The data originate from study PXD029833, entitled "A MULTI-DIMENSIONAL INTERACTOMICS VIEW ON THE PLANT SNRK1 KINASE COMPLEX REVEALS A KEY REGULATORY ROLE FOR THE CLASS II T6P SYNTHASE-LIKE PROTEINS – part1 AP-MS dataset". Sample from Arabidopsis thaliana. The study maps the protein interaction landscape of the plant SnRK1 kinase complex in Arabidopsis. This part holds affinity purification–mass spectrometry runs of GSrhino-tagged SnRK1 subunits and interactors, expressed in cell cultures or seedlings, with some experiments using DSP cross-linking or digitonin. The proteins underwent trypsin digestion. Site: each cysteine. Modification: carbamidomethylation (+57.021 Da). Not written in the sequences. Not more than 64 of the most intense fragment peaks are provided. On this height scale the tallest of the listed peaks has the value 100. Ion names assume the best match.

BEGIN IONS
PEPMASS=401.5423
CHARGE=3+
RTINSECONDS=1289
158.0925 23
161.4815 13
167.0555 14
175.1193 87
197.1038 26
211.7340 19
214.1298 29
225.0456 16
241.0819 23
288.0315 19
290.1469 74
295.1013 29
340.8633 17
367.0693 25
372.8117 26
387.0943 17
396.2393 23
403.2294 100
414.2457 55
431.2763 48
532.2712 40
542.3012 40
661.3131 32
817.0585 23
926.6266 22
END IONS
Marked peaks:
y1: 175.1193
y2: 290.1469
y3: 403.2294
y4: 532.2712
y5: 661.3131
b2: 214.1298
b4: 414.2457
b5: 542.3012
y1-17: 158.0925
b2-17: 197.1038
b4-18: 396.2393
Sequences that fit:
- GRLSQEEIDR: 0.99
Calculated monoisotopic mass: 1201.6051 Da
Precursor error: -0.0 ppm
Share of listed intensity explained: 63%
Backbone bonds with an ion: 7 of 9
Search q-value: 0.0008
Stretches of unproven order: G1-R2, L3-S4